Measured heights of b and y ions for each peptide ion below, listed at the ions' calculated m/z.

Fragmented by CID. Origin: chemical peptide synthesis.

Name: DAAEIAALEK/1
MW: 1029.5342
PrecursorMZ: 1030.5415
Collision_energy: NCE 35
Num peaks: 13
387.15 8 b4
389.24 12 y3
460.28 29 y4
500.24 14 b5
531.31 34 y5
571.27 30 b6
642.31 100 b7
644.40 35 y6
755.39 50 b8
773.44 12 y7
844.48 12 y8
884.44 29 b9
915.51 55 y9

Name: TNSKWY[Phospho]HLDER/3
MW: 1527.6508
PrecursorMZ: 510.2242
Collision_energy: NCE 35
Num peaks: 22
175.12 7 y1
216.10 12 b2
303.13 2 b3
304.16 66 y2
335.17 5 y5^2
419.19 14 y3
430.67 2 b6^2
456.68 5 y6^2
499.20 25 b7^2
532.27 18 y4
549.72 17 y7^2
555.74 8 b8^2
613.77 100 y8^2
617.30 2 b5
657.29 57 y9^2
669.33 7 y5
677.78 7 b10^2
714.31 5 y10^2
860.33 3 b6
912.36 1 y6
997.39 1 b7
1098.44 3 y7

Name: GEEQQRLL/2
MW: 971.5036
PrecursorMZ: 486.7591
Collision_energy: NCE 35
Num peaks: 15
187.07 13 b2
245.19 13 y2
316.11 8 b3
364.67 6 b6^2
393.73 15 y6^2
401.29 27 y3
421.21 100 b7^2
444.17 8 b4
458.25 3 y7^2
529.35 24 y4
572.23 9 b5
657.40 19 y5
728.33 23 b6
786.45 14 y6
841.42 20 b7

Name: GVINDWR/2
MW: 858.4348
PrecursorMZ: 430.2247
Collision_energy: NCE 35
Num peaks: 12
157.10 14 b2
175.12 6 y1
270.18 15 b3
352.18 100 y5^2
361.20 17 y2
384.22 5 b4
401.71 10 y6^2
476.23 11 y3
499.25 13 b5
590.27 53 y4
685.33 4 b6
703.35 70 y5

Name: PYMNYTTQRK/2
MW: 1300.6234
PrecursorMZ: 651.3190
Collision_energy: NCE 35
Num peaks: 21
261.12 30 b2
303.21 5 y2
392.16 9 b3
398.72 2 y6^2
431.27 9 y3
455.74 6 y7^2
506.21 15 b4
521.26 49 y8^2
532.32 20 y4
578.27 18 b9^2
602.79 48 y9^2
633.37 100 y5
669.27 12 b5
770.32 3 b6
796.43 27 y6
871.37 2 b7
910.47 47 y7
999.42 3 b8
1041.51 53 y8
1155.53 6 b9
1204.58 5 y9

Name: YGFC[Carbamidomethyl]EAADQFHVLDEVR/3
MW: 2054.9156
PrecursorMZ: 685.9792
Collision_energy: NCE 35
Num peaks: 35
221.09 3 b2
274.19 11 y2
316.17 2 y5^2
368.16 7 b3
403.23 11 y3
434.24 4 y7^2
507.77 6 y8^2
518.26 5 y4
528.19 6 b4
571.80 12 y9^2
629.31 24 y10^2
631.34 20 y5
657.23 33 b5
663.76 10 b11^2
664.83 37 y11^2
700.35 37 y12^2
713.30 3 b12^2
728.27 5 b6
730.41 12 y6
764.87 63 y13^2
769.84 3 b13^2
799.31 7 b7
827.35 9 b14^2
844.89 100 y14^2
867.47 10 y7
891.88 12 b15^2
914.33 6 b8
918.42 29 y15^2
941.41 2 b16^2
946.93 48 y16^2
1014.54 4 y8
1042.39 2 b9
1142.60 2 y9
1189.46 1 b10
1257.62 2 y10

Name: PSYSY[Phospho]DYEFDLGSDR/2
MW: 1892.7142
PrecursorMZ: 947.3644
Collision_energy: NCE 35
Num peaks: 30
290.15 2 y2
348.16 5 b3
377.18 7 y3
405.19 1 y7^2
434.20 30 y4
435.19 6 b4
469.71 1 y8^2
547.28 57 y5
662.31 41 y6
678.22 8 b5
773.79 4 y12^2
793.24 40 b6
809.38 66 y7
855.32 24 y13^2
898.84 29 y14^2
938.42 100 y8
956.31 8 b7
1085.35 19 b8
1101.48 62 y9
1216.51 32 y10
1232.42 15 b9
1347.45 44 b10
1459.54 19 y11
1460.53 21 b11
1517.55 4 b12
1546.57 42 y12
1604.58 1 b13
1709.64 10 y13
1719.61 8 b14
1796.67 4 y14

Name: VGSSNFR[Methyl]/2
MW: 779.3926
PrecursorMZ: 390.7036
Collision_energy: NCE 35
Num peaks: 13
157.10 38 b2
189.13 10 y1
244.13 12 b3
312.66 38 y5^2
331.16 3 b4
336.20 27 y2
341.17 5 y6^2
445.20 4 b5
450.25 23 y3
537.28 33 y4
592.27 1 b6
624.31 100 y5
681.33 77 y6